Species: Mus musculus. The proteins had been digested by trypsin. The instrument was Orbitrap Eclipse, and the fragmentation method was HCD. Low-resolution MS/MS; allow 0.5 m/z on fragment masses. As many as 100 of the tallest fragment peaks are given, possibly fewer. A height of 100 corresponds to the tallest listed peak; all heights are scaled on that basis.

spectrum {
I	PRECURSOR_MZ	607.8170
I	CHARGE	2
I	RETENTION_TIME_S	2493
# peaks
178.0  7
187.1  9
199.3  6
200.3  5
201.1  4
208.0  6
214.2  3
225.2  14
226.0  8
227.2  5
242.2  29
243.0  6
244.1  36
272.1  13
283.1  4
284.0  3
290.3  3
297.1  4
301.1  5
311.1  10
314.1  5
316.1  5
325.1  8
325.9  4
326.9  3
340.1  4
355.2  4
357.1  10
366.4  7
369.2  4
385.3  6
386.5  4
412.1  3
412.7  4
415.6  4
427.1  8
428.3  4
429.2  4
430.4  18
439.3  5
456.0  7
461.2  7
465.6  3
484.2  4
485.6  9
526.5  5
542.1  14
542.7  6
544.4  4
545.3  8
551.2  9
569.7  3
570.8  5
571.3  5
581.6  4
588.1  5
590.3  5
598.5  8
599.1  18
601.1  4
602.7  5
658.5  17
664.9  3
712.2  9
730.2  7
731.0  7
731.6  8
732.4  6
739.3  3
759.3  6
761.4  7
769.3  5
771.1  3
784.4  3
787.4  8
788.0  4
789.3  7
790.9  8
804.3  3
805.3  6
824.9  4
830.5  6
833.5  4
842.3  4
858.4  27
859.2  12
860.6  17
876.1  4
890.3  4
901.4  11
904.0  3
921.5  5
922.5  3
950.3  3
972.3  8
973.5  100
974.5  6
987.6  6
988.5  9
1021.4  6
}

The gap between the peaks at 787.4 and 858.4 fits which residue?
The residue matching the gap of 71.0 is alanine (A), residue mass 71.0.

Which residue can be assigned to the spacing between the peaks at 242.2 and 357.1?
gap=114.9; residue=aspartate (D); residue mass=115.0

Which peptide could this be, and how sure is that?
  LQDAELDSVPK (99%)

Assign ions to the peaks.
244.1: y2 | 430.4: y4 | 545.3: y5 | 658.5: y6 | 787.4: y7 | 858.4: y8 | 973.5: y9 | 551.2: y10++ | 242.2: b2 | 357.1: b3 | 225.2: b2-NH3 | 340.1: b3-NH3 | 214.2: a2 | 599.1: precursor-H2O++ | 859.2: y8 isotope | 974.5: y9 isotope